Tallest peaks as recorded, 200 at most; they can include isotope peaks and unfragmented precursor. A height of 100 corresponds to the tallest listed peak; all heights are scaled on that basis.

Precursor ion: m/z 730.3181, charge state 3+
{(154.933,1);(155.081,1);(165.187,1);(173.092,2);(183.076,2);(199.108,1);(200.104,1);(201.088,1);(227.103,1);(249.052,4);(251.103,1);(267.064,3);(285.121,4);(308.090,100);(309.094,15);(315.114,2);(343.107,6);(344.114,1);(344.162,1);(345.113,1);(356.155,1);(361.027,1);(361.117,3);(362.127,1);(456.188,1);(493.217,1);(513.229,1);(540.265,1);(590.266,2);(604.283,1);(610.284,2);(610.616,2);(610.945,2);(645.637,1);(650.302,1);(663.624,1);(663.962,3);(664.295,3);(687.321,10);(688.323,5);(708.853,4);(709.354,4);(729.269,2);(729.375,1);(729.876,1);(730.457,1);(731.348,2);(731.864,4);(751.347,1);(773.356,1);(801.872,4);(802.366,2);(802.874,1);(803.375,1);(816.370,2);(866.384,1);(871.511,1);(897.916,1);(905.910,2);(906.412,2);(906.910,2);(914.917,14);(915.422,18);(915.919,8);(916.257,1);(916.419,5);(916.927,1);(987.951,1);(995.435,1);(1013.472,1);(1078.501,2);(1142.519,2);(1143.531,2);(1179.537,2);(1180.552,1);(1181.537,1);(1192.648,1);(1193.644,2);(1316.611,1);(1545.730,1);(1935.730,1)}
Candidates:
1. EAC(cam)PEGSAAHTYVEPPHAHE (confidence 0.99)
Calculated mass: 2187.9280 Da
Intensity explained: 36%
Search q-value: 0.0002
Neutral mass: 2187.932 Da
Stretches of unproven order: E1-A2, S7-A9, H19-E20
Matched peaks: 173.09 a2 | 183.08 b2-18 | 201.09 b2 | 285.12 y2 | 343.11 b3-18 | 344.11 b3-18 13C | 344.16 y6(2+) | 356.16 y3 | 361.12 b3 | 493.22 y4 | 513.23 internal PEGSAA | 540.27 internal PPHAH | 590.27 y5 | 610.28 y17(3+) | 610.62 y17(3+) 13C | 663.62 y18(3+) | 687.32 y6 | 688.32 y6 13C | 773.36 y14(2+) | 801.87 y15(2+) | 802.37 y15(2+) 13C | 802.87 y15(2+) 13C2 | 803.38 y15(2+) 13C3 | 816.37 y7 | 866.38 y16(2+) | 905.91 y17-18(2+) | 906.41 y17-18(2+) 13C | 906.91 y17-18(2+) 13C2 | 914.92 y17(2+) | 915.42 y8 | 916.42 y8 13C | 1078.50 y9 | 1179.54 y10 | 1316.61 y11 | 1545.73 y14

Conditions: Sample conditions: organism: Ixodes scapularis; material: saliva. Digested with trypsin. For these measurements the instrument was Q Exactive.